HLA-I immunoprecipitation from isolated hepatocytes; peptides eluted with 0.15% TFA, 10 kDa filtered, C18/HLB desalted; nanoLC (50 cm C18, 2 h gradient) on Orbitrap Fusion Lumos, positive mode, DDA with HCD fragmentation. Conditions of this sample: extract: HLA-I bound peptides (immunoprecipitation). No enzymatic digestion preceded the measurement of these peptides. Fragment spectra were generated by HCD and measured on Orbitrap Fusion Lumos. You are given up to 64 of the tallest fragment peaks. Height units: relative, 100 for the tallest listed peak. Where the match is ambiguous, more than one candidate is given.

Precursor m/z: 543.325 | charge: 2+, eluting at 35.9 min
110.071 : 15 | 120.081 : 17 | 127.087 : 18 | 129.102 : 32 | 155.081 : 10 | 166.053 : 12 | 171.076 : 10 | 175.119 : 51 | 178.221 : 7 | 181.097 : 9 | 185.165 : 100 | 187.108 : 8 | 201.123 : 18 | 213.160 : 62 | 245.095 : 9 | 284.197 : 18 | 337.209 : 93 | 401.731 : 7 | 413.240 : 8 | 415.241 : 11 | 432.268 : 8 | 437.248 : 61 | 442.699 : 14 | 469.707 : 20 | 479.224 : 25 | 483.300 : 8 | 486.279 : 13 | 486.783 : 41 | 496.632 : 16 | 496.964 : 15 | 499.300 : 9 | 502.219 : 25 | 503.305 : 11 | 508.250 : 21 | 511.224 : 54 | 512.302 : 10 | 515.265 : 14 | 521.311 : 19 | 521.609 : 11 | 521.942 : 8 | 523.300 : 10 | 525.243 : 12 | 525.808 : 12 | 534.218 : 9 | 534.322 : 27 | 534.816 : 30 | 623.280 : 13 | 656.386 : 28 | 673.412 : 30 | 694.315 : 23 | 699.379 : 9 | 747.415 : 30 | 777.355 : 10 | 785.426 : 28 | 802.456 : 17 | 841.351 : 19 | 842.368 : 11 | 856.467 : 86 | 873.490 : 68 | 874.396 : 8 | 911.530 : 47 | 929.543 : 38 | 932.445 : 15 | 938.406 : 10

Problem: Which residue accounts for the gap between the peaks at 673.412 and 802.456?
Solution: The observed gap, 129.044, agrees with the residue mass of glutamate (E), 129.043.

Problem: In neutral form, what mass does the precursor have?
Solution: (m/z − 1.00728) × 2 = 1084.635 Da.

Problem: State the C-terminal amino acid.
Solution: Arginine, R.

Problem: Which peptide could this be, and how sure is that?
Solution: LVAEGLATRR
P(correct): 99%
Lower-ranked matches: nothing close

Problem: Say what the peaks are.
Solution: 175.119: y(1), 185.165: a(2), 213.160: b(2), 284.197: b(3), 337.209: y(6)++, 401.731: y(7)++, 413.240: b(4), 415.241: y(3)-NH3, 432.268: y(3), 437.248: y(8)++, 486.279: y(4)-NH3, 486.783: y(9)++, 503.305: y(4), 534.322: precursor-H2O++, 534.816: precursor-NH3++, 656.386: y(6)-NH3, 673.412: y(6), 785.426: y(7)-NH3, 802.456: y(7), 856.467: y(8)-NH3, 873.490: y(8), 911.530: b(9)

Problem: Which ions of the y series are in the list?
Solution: y1, y3, y4, y6, y7, y8 and y9.

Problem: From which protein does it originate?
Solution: Staphylococcal nuclease domain-containing protein 1 (SND1, Q7KZF4), residues 127 to 136.